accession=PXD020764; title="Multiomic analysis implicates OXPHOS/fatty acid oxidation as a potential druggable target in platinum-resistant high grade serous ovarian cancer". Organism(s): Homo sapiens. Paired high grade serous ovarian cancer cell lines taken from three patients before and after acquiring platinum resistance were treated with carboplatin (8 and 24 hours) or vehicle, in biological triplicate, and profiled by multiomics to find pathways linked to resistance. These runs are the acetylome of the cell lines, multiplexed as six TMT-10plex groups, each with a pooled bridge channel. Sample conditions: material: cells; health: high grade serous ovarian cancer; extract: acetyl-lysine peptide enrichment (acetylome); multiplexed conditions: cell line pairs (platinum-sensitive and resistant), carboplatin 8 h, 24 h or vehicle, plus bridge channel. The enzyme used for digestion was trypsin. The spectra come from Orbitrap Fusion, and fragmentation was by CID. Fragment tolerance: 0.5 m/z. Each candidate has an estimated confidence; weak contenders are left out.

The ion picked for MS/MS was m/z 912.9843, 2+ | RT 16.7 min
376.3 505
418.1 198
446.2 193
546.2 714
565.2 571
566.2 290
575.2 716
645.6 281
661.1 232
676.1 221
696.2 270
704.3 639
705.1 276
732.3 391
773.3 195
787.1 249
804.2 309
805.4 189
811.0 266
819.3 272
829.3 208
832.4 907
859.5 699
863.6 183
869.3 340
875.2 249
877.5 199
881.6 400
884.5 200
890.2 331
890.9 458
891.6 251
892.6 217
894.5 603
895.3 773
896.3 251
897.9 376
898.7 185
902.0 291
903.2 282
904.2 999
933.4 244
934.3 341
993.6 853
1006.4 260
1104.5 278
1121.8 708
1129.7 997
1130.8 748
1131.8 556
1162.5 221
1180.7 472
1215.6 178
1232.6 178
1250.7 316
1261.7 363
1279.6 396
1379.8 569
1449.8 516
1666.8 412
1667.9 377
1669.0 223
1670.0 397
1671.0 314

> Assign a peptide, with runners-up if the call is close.
[TMT6plex]-SEEEQSSSSVK[Acetyl]K[TMT6plex] 99%

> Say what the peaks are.
mz,ion
376.3,y1
418.1,a2
446.2,b2
546.2,y2
575.2,b3
645.6,y3
704.3,b4
705.1,b4 13C
732.3,y4
819.3,y5
832.4,b5
904.2,prec-H2O++
993.6,y7
1006.4,b7
1121.8,y8
1162.5,b9-H2O
1180.7,b9
1250.7,y9
1279.6,b10
1379.8,y10
1449.8,b11

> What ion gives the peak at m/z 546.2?
m/z 546.2 represents y2, namely the last 2 residues (KK), charge 1+.